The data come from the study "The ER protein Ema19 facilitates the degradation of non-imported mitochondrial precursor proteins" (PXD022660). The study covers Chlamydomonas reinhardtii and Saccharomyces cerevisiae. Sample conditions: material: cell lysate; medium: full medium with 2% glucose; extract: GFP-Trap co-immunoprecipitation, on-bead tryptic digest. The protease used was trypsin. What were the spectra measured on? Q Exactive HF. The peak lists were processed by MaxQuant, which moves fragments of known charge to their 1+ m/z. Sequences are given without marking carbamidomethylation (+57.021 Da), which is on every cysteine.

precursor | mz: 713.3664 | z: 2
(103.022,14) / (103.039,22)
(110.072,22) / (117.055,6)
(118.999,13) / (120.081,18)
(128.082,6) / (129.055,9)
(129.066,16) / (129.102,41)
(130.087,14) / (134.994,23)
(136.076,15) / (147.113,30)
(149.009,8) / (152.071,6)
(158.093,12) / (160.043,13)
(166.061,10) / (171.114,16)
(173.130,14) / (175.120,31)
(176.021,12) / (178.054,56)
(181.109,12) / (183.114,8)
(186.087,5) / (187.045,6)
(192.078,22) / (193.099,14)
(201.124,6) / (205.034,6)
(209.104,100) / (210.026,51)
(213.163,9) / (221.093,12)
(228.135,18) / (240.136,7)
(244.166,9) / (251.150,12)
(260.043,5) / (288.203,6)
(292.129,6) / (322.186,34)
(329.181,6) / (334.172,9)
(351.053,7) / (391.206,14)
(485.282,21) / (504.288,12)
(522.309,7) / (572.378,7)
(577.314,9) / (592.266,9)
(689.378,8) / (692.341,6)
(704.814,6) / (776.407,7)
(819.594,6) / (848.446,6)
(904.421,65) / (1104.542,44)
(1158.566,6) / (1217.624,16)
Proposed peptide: AHISLPDDTSLEK
How sure: 99%
Theoretical neutral mass: 1424.7147 Da
Precursor error: +2.5 ppm
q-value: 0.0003
Precursor neutral mass: 1424.718 Da
Order taken from the database: A1-H2, S4-L5, P6-D7, T9-E12
Labelled peaks:
(103.022,14) ? / (103.039,22) ?
(110.072,22) immonium H / (117.055,6) ?
(118.999,13) ? / (120.081,18) ?
(128.082,6) ? / (129.055,9) ?
(129.066,16) ? / (129.102,41) y1-H2O
(130.087,14) y1-NH3 / (134.994,23) ?
(136.076,15) ? / (147.113,30) y1
(149.009,8) ? / (152.071,6) ?
(158.093,12) ? / (160.043,13) ?
(166.061,10) ? / (171.114,16) ?
(173.130,14) ? / (175.120,31) ?
(176.021,12) ? / (178.054,56) ?
(181.109,12) a2 / (183.114,8) ?
(186.087,5) ? / (187.045,6) ?
(192.078,22) ? / (193.099,14) ?
(201.124,6) ? / (205.034,6) ?
(209.104,100) b2 / (210.026,51) ?
(213.163,9) ? / (221.093,12) ?
(228.135,18) ? / (240.136,7) ?
(244.166,9) ? / (251.150,12) ?
(260.043,5) ? / (288.203,6) ?
(292.129,6) ? / (322.186,34) b3
(329.181,6) ? / (334.172,9) ?
(351.053,7) ? / (391.206,14) b4-H2O
(485.282,21) ? / (504.288,12) b5-H2O
(522.309,7) b5 / (572.378,7) ?
(577.314,9) y5 / (592.266,9) ?
(689.378,8) ? / (692.341,6) y6
(704.814,6) ? / (776.407,7) ?
(819.594,6) ? / (848.446,6) ?
(904.421,65) y8 / (1104.542,44) y10
(1158.566,6) ? / (1217.624,16) y11